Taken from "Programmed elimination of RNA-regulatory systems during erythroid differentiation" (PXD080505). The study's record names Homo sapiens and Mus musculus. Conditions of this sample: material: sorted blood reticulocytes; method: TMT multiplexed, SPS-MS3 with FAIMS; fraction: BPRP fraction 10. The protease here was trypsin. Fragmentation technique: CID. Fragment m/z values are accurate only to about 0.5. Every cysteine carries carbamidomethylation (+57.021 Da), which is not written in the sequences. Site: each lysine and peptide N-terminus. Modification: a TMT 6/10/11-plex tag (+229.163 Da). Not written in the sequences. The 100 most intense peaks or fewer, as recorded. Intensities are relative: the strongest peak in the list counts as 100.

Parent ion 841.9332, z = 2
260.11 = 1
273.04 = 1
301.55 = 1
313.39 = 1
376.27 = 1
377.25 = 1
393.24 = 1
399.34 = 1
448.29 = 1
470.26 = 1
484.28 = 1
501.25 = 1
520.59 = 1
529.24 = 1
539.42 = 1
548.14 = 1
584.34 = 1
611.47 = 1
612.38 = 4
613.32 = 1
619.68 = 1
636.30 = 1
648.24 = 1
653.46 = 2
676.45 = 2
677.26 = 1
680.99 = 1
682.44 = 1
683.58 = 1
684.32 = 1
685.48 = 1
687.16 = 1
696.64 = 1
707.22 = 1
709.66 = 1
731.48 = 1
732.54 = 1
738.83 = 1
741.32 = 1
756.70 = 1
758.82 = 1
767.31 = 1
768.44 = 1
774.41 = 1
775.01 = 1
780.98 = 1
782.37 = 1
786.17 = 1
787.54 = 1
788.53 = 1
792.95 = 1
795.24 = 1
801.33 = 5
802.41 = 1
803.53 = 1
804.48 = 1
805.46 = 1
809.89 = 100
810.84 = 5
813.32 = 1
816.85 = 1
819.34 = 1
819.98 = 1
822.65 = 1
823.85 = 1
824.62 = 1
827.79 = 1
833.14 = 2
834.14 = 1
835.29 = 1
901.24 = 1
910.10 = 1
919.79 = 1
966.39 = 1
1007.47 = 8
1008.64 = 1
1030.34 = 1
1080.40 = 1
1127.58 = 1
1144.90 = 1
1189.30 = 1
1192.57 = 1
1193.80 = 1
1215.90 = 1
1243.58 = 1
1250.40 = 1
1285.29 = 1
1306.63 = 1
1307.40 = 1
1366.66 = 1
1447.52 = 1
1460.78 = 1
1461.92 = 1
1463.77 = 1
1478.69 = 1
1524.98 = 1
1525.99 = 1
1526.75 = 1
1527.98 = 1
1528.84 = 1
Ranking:
1. M(+15.99)NGQPQENYK: 0.90
Calculated mass: 1681.8500 Da
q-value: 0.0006
Order taken from the database: M1-Q4, P5-K10
Ion assignments: y6 = 1007.47, b4 = 676.45, parent-18^2 = 833.14, b4 isotope = 677.26, y6 isotope = 1008.64